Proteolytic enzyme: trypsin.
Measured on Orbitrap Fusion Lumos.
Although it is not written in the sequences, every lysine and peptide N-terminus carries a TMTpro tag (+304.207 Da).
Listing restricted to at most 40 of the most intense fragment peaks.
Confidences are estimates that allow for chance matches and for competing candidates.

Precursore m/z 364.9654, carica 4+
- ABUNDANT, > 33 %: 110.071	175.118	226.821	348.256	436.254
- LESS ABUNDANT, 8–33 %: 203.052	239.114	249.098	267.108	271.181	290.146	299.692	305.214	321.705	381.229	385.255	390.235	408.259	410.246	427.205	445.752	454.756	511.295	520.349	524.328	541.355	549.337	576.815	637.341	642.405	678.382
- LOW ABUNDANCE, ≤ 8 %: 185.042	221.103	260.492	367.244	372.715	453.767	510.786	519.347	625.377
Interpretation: MLQ[+0.9840]HTPIRR
Probability: 99%
Lower-ranked matches: -
Share of listed intensity explained: 67% | Observed mass: 1455.832 Da
Peak assignments: 110.071 (imm. H), 175.118 (y1), 221.103 (int HT-H2O), 239.114 (int HT), 260.492 (y6³⁺), 267.108 (int Q[+0.9840]H), 271.181 (y4²⁺), 305.214 (tag ion), 321.705 (y5²⁺), 367.244 (int PIR), 381.229 (y6-H2O²⁺), 390.235 (y6²⁺), 408.259 (a1), 436.254 (b1), 445.752 (y7-H2O²⁺), 454.756 (y7²⁺), 511.295 (y8²⁺), 524.328 (y4-NH3), 541.355 (y4), 549.337 (b2), 625.377 (y5-NH3), 642.405 (y5), 678.382 (b3)